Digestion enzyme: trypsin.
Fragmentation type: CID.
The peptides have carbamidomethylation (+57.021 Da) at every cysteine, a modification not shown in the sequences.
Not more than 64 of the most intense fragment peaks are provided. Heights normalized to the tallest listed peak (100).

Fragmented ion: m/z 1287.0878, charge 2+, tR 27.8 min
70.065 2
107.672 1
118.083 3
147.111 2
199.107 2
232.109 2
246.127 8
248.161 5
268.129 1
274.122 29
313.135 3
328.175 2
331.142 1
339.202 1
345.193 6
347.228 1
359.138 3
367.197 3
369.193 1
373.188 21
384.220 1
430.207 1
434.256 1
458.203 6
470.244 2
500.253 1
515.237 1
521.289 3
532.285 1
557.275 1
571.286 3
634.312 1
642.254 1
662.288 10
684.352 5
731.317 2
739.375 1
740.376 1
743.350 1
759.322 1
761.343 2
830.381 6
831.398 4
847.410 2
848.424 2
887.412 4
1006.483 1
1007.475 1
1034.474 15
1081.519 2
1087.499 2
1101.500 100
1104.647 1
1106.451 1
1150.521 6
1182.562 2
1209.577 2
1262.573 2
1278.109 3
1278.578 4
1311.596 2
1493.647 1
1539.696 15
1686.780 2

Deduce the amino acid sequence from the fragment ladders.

With m/z 1287.0878 and charge 2+, the precursor has a neutral mass of 2572.161 Da.

y ladder, read from the C-terminal end, beginning with water plus a proton (19.018):
y1 147.111: +128.093 = K
y2 248.161: +101.050 = T
y3 347.228: +99.067 = V
y4 434.256: +87.028 = S
y5 521.289: +87.033 = S
y6 684.352: +163.063 = Y
y7 847.410: +163.058 = Y
y9 1081.519: +234.109 = a gap that fits A + Y, or F + S, or H + P (order open)
y10 1182.562: +101.043 = T
y11 1311.596: +129.034 = E
y13 1539.696: +228.100 = a gap that fits D + L/I, or E + V, or M + P, or N + N (order open)
y14 1686.780: +147.084 = F
From the final y ion to the full peptide (MH+): 886.39 = an unassigned stretch

Start at 1.007 (a proton) and follow the b series from the N-terminus:
b2 274.122: +273.115 = a gap that fits C(+57.02) + L/I, or S + W (order open)
b3 373.188: +99.066 = V
b4 470.244: +97.056 = P
b5 571.286: +101.042 = T
b6 731.317: +160.031 = C(+57.02)
b7 830.381: +99.064 = V
b8 887.412: +57.031 = G
b9 1034.474: +147.062 = F
b11 1262.573: +228.099 = a gap that fits D + L/I, or E + V, or M + P, or N + N (order open)

So far the sequence reads [273.115 Da]VPTCVGF[228.099 Da]ET[234.109 Da]YYSSVTK, with masses in place of the unread parts.

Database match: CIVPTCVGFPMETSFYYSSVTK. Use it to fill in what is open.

C[+57.0215]I weighs 273.115, for the gap of 273.115.
PM weighs 228.093, for the gap of 228.099.
SF weighs 234.100, for the gap of 234.109.
Peptide mass: 2572.169 Da (calculated).

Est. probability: 99%
What each peak is: 70.065 -> imm P, 147.111 -> y1, 199.107 -> int. PT, 246.127 -> a2, 248.161 -> y2, 274.122 -> b2, 345.193 -> a3, 347.228 -> y3, 359.138 -> int. PTC, 373.188 -> b3, 434.256 -> y4, 458.203 -> int. VPTC, 470.244 -> b4, 521.289 -> y5, 571.286 -> b5, 662.288 -> int. PTCVGF, 684.352 -> y6, 731.317 -> b6, 761.343 -> y13-H2O++, 830.381 -> b7, 847.410 -> y7, 887.412 -> b8, 1006.483 -> a9, 1034.474 -> b9, 1081.519 -> y9, 1150.521 -> y20++, 1182.562 -> y10, 1262.573 -> b11, 1278.109 -> p-H2O++, 1278.578 -> p-NH3++, 1311.596 -> y11, 1539.696 -> y13, 1686.780 -> y14